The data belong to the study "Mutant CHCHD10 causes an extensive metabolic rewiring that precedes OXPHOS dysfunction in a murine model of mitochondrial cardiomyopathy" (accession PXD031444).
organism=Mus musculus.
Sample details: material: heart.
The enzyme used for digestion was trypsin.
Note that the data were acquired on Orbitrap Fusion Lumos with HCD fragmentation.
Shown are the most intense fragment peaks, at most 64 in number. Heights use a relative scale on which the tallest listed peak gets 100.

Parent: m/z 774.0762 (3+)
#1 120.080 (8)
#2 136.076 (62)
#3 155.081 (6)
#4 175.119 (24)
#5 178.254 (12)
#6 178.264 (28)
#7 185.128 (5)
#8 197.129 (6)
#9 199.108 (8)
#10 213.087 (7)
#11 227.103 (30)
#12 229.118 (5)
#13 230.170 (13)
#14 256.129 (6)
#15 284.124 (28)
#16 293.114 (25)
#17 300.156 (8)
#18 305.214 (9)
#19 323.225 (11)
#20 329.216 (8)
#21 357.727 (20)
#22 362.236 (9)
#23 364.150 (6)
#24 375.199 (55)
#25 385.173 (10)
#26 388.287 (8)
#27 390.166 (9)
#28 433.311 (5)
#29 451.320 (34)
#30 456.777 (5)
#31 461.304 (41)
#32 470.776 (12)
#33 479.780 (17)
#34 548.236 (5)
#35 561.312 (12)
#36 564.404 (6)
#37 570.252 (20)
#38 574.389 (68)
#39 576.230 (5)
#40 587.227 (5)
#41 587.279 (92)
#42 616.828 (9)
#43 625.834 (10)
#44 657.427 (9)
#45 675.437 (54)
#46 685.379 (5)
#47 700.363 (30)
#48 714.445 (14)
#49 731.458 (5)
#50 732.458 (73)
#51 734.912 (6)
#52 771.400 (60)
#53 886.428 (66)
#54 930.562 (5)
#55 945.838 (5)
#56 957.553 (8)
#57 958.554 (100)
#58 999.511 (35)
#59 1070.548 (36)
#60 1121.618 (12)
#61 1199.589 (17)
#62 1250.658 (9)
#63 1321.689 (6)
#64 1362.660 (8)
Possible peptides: {"[TMTpro]-GVLTGPEYEALDALPDAER": 0.99}
Modifications: a TMTpro tag on the N-terminus | Calculated monoisotopic mass: 2319.1919 Da | Mass error: +6.4 ppm | Backbone bonds with an ion: 15 of 18 | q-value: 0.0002 | From protein: Nucleolar protein 3 (Nol3, Q9D1X0) | Organism: Mus musculus | Order not fixed by the main ion series: P6-E7, P15-D16, A17-E18
Ions assigned:
136.08 → imm. Y
155.08 → internal GP
175.12 → y1
185.13 → internal AL
199.11 → internal PE-CO
213.09 → internal PD
227.10 → internal PE
229.12 → internal LD
256.13 → internal TGP
284.12 → internal GPE
293.11 → internal EY
300.16 → internal ALD
305.21 → tag ion
362.24 → b1
364.15 → internal YEA
375.20 → y3
385.17 → internal TGPE
390.17 → internal PEY
433.31 → a2
461.30 → b2
570.25 → y5-NH3
574.39 → b3
587.28 → y5
657.43 → b4-H2O
675.44 → b4
700.36 → y6
714.45 → b5-H2O
732.46 → b5
771.40 → y7
886.43 → y8
930.56 → a7
958.55 → b7
999.51 → y9
1070.55 → y10
1121.62 → b8
1199.59 → y11
1250.66 → b9
1321.69 → b10
1362.66 → y12